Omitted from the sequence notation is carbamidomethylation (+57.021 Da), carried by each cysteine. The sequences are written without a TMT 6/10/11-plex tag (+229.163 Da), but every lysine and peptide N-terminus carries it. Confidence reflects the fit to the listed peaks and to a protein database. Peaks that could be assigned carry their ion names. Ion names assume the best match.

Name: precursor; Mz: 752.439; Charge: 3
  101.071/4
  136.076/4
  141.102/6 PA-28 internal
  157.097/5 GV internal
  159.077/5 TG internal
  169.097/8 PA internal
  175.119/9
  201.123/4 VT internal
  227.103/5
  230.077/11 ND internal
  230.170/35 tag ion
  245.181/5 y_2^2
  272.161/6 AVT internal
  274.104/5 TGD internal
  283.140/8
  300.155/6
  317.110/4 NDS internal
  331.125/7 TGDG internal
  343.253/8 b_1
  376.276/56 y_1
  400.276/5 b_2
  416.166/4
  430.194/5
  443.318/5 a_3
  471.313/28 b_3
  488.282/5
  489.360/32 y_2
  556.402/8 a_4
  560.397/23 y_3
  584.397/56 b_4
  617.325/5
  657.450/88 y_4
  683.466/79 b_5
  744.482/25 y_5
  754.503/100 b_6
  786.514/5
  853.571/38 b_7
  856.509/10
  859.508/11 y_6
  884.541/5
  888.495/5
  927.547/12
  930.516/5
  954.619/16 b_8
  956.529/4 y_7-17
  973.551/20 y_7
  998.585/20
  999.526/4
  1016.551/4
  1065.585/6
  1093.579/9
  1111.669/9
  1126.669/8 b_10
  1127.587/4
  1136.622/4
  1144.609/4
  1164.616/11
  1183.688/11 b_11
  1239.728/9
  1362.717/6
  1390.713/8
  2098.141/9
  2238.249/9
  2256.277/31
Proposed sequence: LGAIVAVTGDGVNDSPALK
Assignment confidence: 0.99
Modifications: only the fixed ones
Formula: C94[13C]8H173N23[15N]2O31
Share of listed intensity explained: 75%
From protein: Potassium-transporting ATPase alpha chain 1 (ATP4A, P20648)
Protein's organism: Homo sapiens
Precursor neutral mass: 2254.295 Da

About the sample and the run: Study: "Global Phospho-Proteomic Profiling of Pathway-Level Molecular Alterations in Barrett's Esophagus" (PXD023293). The sample was sourced from Homo sapiens. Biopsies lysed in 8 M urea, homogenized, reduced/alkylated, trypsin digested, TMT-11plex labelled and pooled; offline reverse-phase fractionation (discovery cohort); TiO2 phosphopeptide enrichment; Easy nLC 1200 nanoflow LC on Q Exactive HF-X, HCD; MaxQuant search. Proteolysis: trypsin. Spectrometer: Q Exactive HF-X. Peaks come from MaxQuant's processed lists, in which most multiply charged fragments are given as 1+.